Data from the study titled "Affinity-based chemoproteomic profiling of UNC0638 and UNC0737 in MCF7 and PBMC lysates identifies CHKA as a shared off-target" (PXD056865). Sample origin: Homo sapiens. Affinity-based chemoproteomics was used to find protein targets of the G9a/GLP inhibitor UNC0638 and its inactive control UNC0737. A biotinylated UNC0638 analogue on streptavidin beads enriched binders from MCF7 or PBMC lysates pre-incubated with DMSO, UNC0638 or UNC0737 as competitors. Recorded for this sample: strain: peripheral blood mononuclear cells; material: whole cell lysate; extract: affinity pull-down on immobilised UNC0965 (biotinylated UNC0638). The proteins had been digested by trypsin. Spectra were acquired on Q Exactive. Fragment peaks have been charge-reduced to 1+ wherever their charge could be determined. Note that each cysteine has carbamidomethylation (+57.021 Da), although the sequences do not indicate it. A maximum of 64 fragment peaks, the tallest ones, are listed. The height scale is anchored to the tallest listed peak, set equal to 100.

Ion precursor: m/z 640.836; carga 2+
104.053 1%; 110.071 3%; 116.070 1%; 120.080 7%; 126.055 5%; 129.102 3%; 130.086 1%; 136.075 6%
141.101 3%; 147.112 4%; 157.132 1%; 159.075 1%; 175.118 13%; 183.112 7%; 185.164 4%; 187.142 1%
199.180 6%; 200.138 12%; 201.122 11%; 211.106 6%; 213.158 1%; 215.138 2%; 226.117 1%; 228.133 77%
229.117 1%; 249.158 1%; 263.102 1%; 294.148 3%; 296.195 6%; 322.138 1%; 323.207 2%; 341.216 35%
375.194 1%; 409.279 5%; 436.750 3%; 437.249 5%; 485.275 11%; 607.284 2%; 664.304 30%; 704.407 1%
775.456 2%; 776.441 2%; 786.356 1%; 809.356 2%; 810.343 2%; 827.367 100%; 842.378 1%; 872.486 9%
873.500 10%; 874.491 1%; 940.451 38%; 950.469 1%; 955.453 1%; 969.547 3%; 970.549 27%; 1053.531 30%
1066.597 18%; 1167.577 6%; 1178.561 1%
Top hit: INLIYGTMAER, probability 0.99
Calculated mass: 1279.6595 Da
Share of listed intensity explained: 67%
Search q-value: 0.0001
Protein match: MOB kinase activator 3C (MOB3C, Q70IA8)
Position in protein: 71-81
Peak annotations:
mz,ion
175.118,y1
375.194,y3
607.284,y5
664.304,y6
827.367,y7
940.451,y8
1053.531,y9
1167.577,y10
228.133,b2
341.216,b3
809.356,y7-H2O
810.343,y7-NH3
211.106,b2-NH3
323.207,b3-H2O
200.138,a2
159.075,int GT
322.138,int YGT
104.053,Imm-M
136.075,Imm-Y